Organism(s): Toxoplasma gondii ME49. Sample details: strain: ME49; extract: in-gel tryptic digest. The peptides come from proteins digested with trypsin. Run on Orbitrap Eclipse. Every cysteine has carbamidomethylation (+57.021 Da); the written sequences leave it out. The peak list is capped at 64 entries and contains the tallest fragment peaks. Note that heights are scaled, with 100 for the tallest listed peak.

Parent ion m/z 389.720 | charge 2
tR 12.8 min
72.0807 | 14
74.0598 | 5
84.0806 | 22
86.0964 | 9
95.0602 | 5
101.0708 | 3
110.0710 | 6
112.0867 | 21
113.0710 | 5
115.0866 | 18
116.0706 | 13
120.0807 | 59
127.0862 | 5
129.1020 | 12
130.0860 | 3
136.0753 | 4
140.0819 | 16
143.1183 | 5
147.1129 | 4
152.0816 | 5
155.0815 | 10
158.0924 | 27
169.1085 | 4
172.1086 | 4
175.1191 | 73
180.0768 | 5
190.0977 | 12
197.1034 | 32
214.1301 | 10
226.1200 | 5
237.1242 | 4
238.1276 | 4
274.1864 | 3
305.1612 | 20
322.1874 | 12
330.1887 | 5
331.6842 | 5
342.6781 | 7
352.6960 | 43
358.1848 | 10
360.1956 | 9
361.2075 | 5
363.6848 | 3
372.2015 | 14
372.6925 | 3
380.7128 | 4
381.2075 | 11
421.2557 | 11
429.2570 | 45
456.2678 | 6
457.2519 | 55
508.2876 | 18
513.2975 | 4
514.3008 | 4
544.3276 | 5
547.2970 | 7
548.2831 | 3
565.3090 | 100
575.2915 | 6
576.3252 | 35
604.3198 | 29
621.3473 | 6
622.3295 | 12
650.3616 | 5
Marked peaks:
* 175.1191 = y1
* 322.1874 = y2
* 421.2557 = y3
* 508.2876 = y4
* 565.3090 = y5
* 361.2075 = y6++
* 214.1301 = b2
* 358.1848 = b4
* 457.2519 = b5
* 604.3198 = b6
* 158.0924 = y1-NH3
* 305.1612 = y2-NH3
* 547.2970 = y5-H2O
* 548.2831 = y5-NH3
* 352.6960 = y6-NH3++
* 197.1034 = b2-NH3
* 330.1887 = a4
* 429.2570 = a5
* 576.3252 = a6
* 380.7128 = precursor-H2O++
* 381.2075 = precursor-NH3++
* 72.0807 = imm(V)
* 112.0867 = imm(R-NH3)
* 120.0807 = imm(F)
Peptide: GRGSVFR
Est. probability: 0.99
Formula: C33H55N13O9
Monoisotopic mass: 777.4246 Da
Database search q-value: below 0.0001